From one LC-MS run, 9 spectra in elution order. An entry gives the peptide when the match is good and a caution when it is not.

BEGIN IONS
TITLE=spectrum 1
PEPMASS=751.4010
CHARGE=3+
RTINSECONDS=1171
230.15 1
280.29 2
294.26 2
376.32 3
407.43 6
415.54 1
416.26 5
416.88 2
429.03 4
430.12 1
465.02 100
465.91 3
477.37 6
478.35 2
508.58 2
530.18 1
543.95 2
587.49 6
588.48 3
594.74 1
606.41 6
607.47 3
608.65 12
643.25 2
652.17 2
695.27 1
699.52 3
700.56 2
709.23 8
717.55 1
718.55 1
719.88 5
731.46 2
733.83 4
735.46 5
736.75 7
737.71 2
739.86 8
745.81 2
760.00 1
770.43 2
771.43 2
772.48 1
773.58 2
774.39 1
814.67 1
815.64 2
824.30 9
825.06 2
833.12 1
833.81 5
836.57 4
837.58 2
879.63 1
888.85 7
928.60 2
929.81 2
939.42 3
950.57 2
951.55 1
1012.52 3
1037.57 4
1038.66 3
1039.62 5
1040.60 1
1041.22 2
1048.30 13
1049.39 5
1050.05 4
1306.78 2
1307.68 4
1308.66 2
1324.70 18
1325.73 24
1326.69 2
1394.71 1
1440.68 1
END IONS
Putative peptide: [+229.1629]-K[+229.1629]PEN[+0.9840]SAESNTEETK[+229.1629] [probable, 95%]
Calculated monoisotopic mass: 2251.1788 Da
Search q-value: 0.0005
Annotation:
- 376.32: y1
- 407.43: b3 2+
- 465.02: b4 2+
- 477.37: y2
- 478.35: y2 iso1
- 543.95: b6 2+
- 587.49: b1
- 606.41: y3
- 607.47: y3 iso1
- 608.65: b7 2+
- 709.23: b9 2+
- 735.46: y4
- 824.30: b11 2+
- 836.57: y5
- 837.58: y5 iso1
- 928.60: b4
- 1037.57: y7
- 1307.68: y10-NH3
- 1308.66: y10-NH3 iso1
- 1324.70: y10

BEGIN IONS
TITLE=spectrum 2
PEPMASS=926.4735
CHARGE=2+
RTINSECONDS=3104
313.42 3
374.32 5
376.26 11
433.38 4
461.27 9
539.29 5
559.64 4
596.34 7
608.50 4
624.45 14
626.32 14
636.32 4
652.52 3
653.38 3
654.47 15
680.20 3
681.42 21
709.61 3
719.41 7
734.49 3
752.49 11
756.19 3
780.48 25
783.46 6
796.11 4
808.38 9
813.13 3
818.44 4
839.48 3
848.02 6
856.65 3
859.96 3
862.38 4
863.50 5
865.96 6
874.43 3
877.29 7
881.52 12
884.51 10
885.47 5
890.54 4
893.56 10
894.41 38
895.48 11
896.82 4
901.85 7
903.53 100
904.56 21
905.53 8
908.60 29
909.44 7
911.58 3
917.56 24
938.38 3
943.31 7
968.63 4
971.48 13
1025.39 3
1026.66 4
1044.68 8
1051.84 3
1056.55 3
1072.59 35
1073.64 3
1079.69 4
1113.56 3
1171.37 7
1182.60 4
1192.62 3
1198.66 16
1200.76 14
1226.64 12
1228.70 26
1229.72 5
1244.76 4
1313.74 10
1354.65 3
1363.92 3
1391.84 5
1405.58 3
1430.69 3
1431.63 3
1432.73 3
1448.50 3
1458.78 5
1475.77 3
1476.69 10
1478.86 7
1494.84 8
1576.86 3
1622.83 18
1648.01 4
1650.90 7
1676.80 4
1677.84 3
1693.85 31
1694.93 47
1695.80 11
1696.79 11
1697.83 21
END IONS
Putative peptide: [+229.1629]-GSSYGVTSTES[+27.9949]YK[+229.1629] [likely, 80%] / [+229.1629]-GSSYGVTST[+27.9949]ESYK[+229.1629] [unlikely, 10%] / none of these [unlikely, 10%]
The peaks do not settle the modification site.
Annotation for the leading candidate:
- 374.32: b2
- 376.26: y1
- 433.38: a3
- 461.27: b3
- 539.29: y2
- 596.34: a4
- 624.45: b4
- 653.38: a5
- 654.47: y3
- 681.42: b5
- 752.49: a6
- 780.48: b6
- 783.46: y4
- 863.50: b7-H2O
- 881.52: b7
- 884.51: y5
- 885.47: y5 iso1
- 917.56: parent-H2O 2+
- 968.63: b8
- 971.48: y6
- 1072.59: y7
- 1073.64: y7 iso1
- 1198.66: b10
- 1228.70: y9
- 1229.72: y9 iso1
- 1313.74: b11
- 1391.84: y10
- 1458.78: b12-H2O
- 1476.69: b12
- 1478.86: y11

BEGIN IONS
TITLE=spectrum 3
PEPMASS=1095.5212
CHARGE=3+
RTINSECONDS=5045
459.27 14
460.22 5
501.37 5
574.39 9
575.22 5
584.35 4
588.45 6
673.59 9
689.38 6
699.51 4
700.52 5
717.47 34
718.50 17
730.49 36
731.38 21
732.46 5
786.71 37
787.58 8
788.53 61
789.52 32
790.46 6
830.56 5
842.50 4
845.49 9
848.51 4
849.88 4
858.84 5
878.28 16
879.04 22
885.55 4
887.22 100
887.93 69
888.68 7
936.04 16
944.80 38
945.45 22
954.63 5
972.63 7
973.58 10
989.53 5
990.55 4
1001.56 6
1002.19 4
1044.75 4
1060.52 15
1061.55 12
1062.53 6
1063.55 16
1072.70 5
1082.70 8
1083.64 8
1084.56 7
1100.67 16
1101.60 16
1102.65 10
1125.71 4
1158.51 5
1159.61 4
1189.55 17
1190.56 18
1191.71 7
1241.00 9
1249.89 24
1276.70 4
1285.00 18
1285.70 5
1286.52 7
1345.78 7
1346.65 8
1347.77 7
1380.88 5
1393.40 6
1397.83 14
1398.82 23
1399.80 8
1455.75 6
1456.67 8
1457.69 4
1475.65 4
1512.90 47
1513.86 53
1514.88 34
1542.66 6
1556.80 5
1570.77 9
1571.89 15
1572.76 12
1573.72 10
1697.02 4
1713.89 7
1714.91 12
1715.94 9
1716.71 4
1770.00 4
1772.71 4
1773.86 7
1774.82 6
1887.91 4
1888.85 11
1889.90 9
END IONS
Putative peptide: [+229.1629]-SLASEAPSQPSLN[+0.9840]GGSPEGVESQDGVDHFR [probable, 85%] / [+229.1629]-SLASEAPSQPSLNGGSPEGVESQ[+0.9840]DGVDHFR [unlikely, 5%]
The peaks do not settle the modification site.
Calculated monoisotopic mass: 3283.5432 Da
Annotation for the leading candidate:
- 459.27: y3
- 460.22: y3 iso1
- 501.37: b3
- 574.39: y4
- 588.45: b4
- 673.59: y12 2+ or y5
- 717.47: b5
- 718.50: b5 iso1
- 730.49: y6
- 731.38: y6 iso1
- 786.71: y14 2+
- 788.53: b6
- 789.52: b6 iso1
- 845.49: y7
- 848.51: b16-H2O 2+
- 885.55: b7
- 887.22: y17 2+
- 944.80: y18 2+
- 954.63: b8-H2O
- 972.63: b8
- 973.58: y8
- 1044.75: y20 2+
- 1060.52: y9
- 1061.55: y9 iso1
- 1072.70: a9
- 1082.70: b9-H2O
- 1083.64: b9-NH3
- 1084.56: b9-NH3 iso1
- 1100.67: b9
- 1189.55: y10
- 1285.00: y25 2+
- 1345.78: y12
- 1380.88: b12-NH3
- 1397.83: b12
- 1456.67: y13-H2O
- 1512.90: b13
- 1513.86: b13 iso1
- 1571.89: y14
- 1572.76: y14 iso1
- 1713.89: b16
- 1887.91: y18

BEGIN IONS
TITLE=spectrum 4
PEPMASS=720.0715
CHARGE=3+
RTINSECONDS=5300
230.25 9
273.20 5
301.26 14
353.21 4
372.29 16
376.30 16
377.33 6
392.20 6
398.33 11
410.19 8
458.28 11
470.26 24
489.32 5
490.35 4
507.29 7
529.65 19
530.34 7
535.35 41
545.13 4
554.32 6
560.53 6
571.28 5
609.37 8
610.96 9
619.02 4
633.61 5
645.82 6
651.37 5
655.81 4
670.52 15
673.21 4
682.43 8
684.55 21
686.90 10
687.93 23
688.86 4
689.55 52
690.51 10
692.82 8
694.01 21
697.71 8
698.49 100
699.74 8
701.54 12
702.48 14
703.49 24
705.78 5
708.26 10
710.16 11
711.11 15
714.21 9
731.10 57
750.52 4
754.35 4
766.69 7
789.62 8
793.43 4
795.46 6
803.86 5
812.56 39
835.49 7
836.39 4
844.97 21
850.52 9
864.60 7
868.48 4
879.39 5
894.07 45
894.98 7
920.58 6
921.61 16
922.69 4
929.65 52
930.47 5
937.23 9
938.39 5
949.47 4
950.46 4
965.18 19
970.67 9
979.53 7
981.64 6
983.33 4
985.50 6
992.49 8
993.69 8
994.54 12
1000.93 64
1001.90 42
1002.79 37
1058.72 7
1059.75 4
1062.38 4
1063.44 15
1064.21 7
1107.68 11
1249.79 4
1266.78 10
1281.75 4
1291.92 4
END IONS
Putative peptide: [+229.1629]-AAYYPPSQIAQLRPSPR[+14.0157] [likely, 80%] / none of these [unlikely, 20%]
Annotation:
- 273.20: a1
- 301.26: b1
- 372.29: b2
- 470.26: y4
- 507.29: a3
- 535.35: b3
- 554.32: b8 2+
- 609.37: y5-NH3
- 610.96: b9 2+
- 682.43: y12 2+
- 698.49: b4
- 701.54: b11-H2O 2+
- 714.21: parent-H2O 3+
- 731.10: y13 2+
- 795.46: b5
- 812.56: y14 2+
- 844.97: b13 2+
- 850.52: y7-NH3
- 929.65: y16 2+
- 937.23: b15 2+
- 979.53: b7
- 1107.68: b8
- 1266.78: y11
- 1291.92: b10

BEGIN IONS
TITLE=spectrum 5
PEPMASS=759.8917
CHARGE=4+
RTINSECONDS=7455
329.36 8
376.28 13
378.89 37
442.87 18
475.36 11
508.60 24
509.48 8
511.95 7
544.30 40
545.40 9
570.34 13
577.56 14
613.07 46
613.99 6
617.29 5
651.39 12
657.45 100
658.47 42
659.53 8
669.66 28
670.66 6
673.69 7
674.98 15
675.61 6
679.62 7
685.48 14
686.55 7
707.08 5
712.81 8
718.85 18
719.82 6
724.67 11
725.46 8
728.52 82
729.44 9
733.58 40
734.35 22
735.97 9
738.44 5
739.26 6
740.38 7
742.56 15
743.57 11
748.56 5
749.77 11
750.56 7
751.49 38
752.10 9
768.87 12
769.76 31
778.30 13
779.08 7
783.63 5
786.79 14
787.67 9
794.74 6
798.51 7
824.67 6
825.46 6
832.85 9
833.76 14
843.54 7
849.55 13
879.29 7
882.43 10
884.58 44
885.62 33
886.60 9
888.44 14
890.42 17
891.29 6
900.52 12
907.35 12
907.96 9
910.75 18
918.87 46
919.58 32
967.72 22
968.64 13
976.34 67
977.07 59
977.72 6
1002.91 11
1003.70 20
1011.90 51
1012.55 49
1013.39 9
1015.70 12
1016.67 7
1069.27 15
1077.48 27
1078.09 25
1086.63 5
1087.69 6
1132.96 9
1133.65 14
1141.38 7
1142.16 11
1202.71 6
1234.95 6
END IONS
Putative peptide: [+229.1629]-ENALVQMADGNQAQLAMSHLN[+0.9840]GHK[+229.1629] [confident, 98%]
Calculated monoisotopic mass: 3035.5323 Da
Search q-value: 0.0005
Annotation:
- 376.28: y1
- 511.95: y7 2+
- 544.30: b3
- 545.40: b3 iso1
- 570.34: y3
- 577.56: y8 2+
- 613.07: y15 3+ or y9 2+
- 651.39: y16 3+
- 657.45: b4
- 658.47: b4 iso1
- 669.66: y10 2+
- 674.98: y17 3+
- 685.48: y4
- 686.55: y4 iso1
- 733.58: y11 2+
- 738.44: b5-H2O
- 768.87: y12 2+
- 786.79: b13 2+
- 798.51: y5
- 832.85: y13 2+
- 884.58: b6
- 890.42: y14 2+
- 907.35: b15 2+
- 918.87: y15 2+
- 976.34: y16 2+
- 1011.90: y17 2+
- 1015.70: b7
- 1016.67: b7 iso1
- 1077.48: y18 2+
- 1086.63: b8
- 1141.38: y19 2+

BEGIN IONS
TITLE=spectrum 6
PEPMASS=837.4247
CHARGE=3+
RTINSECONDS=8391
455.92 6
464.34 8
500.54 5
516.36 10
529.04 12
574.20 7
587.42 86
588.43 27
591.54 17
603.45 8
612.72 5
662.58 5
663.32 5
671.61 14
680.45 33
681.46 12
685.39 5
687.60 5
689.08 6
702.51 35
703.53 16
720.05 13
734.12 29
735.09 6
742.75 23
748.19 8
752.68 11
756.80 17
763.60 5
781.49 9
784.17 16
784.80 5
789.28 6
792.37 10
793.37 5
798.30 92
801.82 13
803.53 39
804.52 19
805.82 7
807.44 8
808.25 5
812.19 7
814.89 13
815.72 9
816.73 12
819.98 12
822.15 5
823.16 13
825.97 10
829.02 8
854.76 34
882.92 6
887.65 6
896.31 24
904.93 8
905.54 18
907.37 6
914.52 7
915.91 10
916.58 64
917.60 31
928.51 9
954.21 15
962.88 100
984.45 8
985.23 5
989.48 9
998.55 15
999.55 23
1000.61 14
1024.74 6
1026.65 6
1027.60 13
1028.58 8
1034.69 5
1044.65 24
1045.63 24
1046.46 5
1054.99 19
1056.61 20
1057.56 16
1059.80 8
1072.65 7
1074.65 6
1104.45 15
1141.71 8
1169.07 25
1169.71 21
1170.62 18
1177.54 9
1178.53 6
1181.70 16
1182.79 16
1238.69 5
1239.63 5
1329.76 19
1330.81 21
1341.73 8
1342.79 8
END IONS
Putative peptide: [+229.1629]-YATDTFAGLC[+57.0215]HQLTN[+0.9840]ALVER [confident, 99%]
Calculated monoisotopic mass: 2509.2474 Da
Annotation:
- 464.34: b2
- 516.36: y4
- 587.42: y5
- 588.43: y5 iso1
- 591.54: y10 2+
- 671.61: y11 2+
- 680.45: b4
- 681.46: b4 iso1
- 685.39: y6-NH3
- 702.51: y6
- 703.53: y6 iso1
- 734.12: b11 2+
- 756.80: y13 2+
- 781.49: b5
- 798.30: b12 2+
- 803.53: y7
- 804.52: y7 iso1
- 854.76: b13 2+
- 916.58: y8
- 917.60: y8 iso1
- 928.51: b6
- 962.88: b15 2+
- 999.55: b7
- 1000.61: b7 iso1
- 1026.65: y9-H2O
- 1027.60: y9-NH3
- 1044.65: y9
- 1056.61: b8
- 1057.56: b8 iso1
- 1059.80: y19 2+
- 1104.45: b18 2+
- 1141.71: a9
- 1169.71: b9
- 1170.62: b9 iso1
- 1181.70: y10
- 1329.76: b10
- 1341.73: y11

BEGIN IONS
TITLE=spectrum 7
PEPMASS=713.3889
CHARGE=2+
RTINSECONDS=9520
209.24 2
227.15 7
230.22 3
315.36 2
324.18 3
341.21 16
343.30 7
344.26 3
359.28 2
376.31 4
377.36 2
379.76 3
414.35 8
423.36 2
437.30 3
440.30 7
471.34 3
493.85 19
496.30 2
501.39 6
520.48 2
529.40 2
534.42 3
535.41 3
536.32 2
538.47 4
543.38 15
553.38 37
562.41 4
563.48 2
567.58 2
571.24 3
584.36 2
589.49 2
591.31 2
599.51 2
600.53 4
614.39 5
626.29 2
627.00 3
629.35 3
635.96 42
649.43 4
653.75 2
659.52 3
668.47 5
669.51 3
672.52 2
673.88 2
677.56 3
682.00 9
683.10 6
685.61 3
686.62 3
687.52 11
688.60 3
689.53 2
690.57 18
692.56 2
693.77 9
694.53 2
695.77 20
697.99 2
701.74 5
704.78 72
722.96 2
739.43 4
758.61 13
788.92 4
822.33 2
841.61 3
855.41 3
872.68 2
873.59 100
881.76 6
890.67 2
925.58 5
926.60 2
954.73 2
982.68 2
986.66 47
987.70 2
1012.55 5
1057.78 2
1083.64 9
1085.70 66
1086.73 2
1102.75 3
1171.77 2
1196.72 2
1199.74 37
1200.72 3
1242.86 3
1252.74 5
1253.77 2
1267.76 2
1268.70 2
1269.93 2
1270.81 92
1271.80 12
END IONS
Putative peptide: [+229.1629]-IASWADLVNAH [confident, 99%]
Calculated monoisotopic mass: 1424.7615 Da
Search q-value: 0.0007
Annotation:
- 227.15: y2
- 315.36: a1
- 324.18: y3-NH3
- 341.21: y3
- 343.30: b1
- 414.35: b2
- 440.30: y4
- 501.39: b3
- 553.38: y5
- 659.52: a4
- 668.47: y6
- 687.52: b4
- 688.60: b4 iso1
- 704.78: parent-H2O 2+
- 739.43: y7
- 758.61: b5
- 873.59: b6
- 925.58: y8
- 926.60: y8 iso1
- 986.66: b7
- 987.70: b7 iso1
- 1012.55: y9
- 1083.64: y10
- 1085.70: b8
- 1086.73: b8 iso1
- 1199.74: b9
- 1200.72: b9 iso1
- 1252.74: b10-H2O
- 1270.81: b10
- 1271.80: b10 iso1

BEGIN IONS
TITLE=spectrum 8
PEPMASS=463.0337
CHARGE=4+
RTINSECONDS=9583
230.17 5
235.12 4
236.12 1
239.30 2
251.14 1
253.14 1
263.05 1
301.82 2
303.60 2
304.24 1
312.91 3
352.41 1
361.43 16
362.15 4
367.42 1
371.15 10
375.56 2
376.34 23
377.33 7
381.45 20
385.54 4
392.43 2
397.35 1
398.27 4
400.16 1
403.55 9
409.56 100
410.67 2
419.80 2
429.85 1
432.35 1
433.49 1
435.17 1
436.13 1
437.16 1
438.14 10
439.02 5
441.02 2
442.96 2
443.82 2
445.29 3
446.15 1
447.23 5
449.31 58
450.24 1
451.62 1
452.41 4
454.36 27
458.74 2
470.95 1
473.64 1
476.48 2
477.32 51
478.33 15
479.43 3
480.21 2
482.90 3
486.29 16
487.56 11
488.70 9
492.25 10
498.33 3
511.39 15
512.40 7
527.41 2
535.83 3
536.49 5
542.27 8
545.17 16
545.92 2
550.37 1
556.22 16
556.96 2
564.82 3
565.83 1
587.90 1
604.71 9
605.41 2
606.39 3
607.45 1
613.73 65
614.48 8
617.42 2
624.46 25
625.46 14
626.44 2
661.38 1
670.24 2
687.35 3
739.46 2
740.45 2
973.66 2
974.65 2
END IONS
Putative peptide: [+229.1629]-PALLHLVHDFTK[+229.1629] [confident, 99%]
Calculated monoisotopic mass: 1848.1027 Da
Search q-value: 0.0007
Annotation:
- 371.15: b8 3+
- 376.34: y1
- 377.33: y1 iso1
- 381.45: b5 2+
- 398.27: b2
- 409.56: y8 3+ or b9 3+
- 438.14: b6 2+
- 477.32: y2
- 478.33: y2 iso1
- 487.56: b7 2+
- 492.25: b11 3+
- 511.39: b3
- 545.17: y7 2+
- 556.22: b8 2+
- 613.73: y8 2+ or b9 2+
- 624.46: y3 or b4
- 739.46: y4
- 973.66: b7

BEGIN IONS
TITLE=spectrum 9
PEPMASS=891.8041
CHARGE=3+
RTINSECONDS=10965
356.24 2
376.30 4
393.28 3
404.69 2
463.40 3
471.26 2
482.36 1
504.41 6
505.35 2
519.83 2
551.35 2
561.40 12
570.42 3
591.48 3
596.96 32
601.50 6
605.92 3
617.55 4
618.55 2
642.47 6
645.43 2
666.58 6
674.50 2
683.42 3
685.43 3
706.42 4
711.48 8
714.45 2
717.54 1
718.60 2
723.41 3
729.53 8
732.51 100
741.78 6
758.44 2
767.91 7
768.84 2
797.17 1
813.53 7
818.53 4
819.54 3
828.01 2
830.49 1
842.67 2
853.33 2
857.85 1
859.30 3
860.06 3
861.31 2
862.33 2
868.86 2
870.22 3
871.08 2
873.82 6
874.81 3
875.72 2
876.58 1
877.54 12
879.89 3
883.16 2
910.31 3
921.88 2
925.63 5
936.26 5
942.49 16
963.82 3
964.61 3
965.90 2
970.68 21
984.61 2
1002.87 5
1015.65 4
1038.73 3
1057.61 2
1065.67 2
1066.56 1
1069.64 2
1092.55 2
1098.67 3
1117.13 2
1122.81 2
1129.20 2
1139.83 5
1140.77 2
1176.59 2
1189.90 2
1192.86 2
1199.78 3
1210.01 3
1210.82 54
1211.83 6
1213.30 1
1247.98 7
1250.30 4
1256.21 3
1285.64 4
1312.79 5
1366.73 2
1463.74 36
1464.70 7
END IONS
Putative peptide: unknown

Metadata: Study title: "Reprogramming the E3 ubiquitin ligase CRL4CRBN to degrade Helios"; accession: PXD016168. The biological source of the sample is Homo sapiens. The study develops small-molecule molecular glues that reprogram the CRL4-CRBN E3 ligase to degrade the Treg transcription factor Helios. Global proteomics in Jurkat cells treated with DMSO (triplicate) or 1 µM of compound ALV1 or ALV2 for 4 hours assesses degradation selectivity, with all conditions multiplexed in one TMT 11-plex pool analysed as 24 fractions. Conditions of this sample: run type: fraction series; strain: Jurkat; material: cells; health: T-cell acute lymphoblastic leukemia cell line; time: 4 hours; tmt channels: vehicle (DMSO) x3, ALV1 1 µM, ALV2 1 µM; fraction: 16. Protease: trypsin. Spectra were recorded on Orbitrap Fusion Lumos using CID fragmentation. The fragment scans are low resolution (about ±0.5 m/z).